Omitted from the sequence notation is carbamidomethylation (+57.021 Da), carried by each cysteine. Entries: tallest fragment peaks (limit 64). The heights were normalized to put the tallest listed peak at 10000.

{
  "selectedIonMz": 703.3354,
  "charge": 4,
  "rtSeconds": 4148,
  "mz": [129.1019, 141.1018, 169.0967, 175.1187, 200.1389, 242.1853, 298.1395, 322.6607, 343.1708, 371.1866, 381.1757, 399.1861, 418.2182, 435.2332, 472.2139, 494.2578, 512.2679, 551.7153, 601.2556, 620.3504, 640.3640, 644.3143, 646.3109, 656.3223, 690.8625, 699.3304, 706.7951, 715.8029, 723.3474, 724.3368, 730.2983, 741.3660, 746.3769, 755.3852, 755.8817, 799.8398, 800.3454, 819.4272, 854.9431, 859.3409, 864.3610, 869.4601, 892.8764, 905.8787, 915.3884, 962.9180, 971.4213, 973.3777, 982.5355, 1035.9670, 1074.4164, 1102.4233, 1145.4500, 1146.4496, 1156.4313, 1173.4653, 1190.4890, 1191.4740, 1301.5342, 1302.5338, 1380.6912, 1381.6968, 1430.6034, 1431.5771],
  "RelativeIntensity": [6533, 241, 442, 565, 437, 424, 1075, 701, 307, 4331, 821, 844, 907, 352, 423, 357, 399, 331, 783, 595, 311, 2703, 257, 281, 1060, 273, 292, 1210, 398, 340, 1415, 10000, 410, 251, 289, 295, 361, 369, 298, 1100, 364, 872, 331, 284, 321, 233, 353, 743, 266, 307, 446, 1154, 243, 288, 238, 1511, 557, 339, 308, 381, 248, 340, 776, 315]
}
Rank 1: RADEEEENEAKEPAETLKPPEGWR
Chance of being right: 0.99
Other contenders: none in contention
Mods: none
Elemental formula: C119H184N34O45
Theoretical neutral mass: 2809.3155 Da
Cleavages seen: 18 of 23
Residues the ladder does not order: R1-D3, P13-A14, P20-E21, G22-W23
What each peak is: 175.1187 is y1, 418.2182 is y3, 644.3143 is y5, 322.6607 is y5²⁺, 741.3660 is y6, 371.1866 is y6²⁺, 869.4601 is y7, 435.2332 is y7²⁺, 982.5355 is y8, 690.8625 is y12²⁺, 755.3852 is y13²⁺, 819.4272 is y14²⁺, 854.9431 is y15²⁺, 343.1708 is b3, 472.2139 is b4, 601.2556 is b5, 730.2983 is b6, 859.3409 is b7, 973.3777 is b8, 1102.4233 is b9, 551.7153 is b9²⁺, 1173.4653 is b10, 1430.6034 is b12, 715.8029 is b12²⁺, 799.8398 is b14²⁺, 864.3610 is b15²⁺, 723.3474 is y6-H2O, 724.3368 is y6-NH3, 746.3769 is y13-H2O²⁺, 1156.4313 is b10-NH3, 706.7951 is b12-H2O²⁺, 905.8787 is b16-H2O²⁺, 962.9180 is b17-NH3²⁺, 141.1018 is internal-PA-CO, 169.0967 is internal-PA, 200.1389 is internal-AK, 242.1853 is internal-LK, 298.1395 is internal-EPA, 381.1757 is internal-PPEG, 399.1861 is internal-PAET, 512.2679 is internal-PAETL, 640.3640 is internal-PAETLK, 755.8817 is y13²⁺ M+1, 800.3454 is b14²⁺ M+1

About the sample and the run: The sample derives from Homo sapiens. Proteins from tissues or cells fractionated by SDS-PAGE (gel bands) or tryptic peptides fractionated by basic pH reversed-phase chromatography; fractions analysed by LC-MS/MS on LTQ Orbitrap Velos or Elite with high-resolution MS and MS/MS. Experimental condition: clinical group: histologically normal; time: adult; material: B cells; extract: basic reversed-phase peptide fractionation; method: basic reversed-phase fractionation, LTQ Orbitrap Elite; fraction: 23. The digest was prepared with trypsin. Fragmentation = HCD.